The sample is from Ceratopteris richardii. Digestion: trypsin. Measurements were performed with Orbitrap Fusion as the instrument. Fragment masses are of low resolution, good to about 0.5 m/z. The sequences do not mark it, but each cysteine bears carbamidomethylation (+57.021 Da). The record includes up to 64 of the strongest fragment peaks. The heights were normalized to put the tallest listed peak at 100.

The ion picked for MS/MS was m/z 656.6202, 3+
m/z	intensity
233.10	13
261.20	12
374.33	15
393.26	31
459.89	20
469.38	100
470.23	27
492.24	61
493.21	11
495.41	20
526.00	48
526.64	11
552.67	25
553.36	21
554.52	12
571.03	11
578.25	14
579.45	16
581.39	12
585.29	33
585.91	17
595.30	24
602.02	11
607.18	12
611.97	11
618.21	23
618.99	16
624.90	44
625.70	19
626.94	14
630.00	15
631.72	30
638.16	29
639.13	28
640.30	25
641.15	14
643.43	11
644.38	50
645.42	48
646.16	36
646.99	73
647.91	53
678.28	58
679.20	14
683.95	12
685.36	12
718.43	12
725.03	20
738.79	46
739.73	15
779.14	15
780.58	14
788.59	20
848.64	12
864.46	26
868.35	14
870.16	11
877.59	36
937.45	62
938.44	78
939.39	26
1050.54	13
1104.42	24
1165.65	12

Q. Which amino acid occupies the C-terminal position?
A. Arginine, written R.

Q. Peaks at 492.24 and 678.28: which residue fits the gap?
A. For a gap of 186.04, the match is tryptophan (W), with residue mass 186.08.

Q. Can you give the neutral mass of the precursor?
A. 1966.839 Da, which is the difference m/z − 1.00728 multiplied by 3.

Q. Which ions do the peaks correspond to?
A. 492.24 -> y4 | 678.28 -> y5 | 526.00 -> y8^2+ or b14^3+ | 738.79 -> b13^2+ | 877.59 -> y15^2+ | 646.16 -> b12^2+ | 585.29 -> y15^3+ | 393.26 -> y3 | 864.46 -> y6 | 552.67 -> b11^2+ | 1104.42 -> b11 | 595.30 -> b6 | 495.41 -> b10^2+ | 459.89 -> b9^2+ | 788.59 -> b14^2+ | 780.58 -> y13^2+ | 679.20 -> y5 M+1 | 1050.54 -> y8 | 493.21 -> y4 M+1

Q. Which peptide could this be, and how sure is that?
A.
#1 DVGHADHADADWWVSMR: near certain, 99%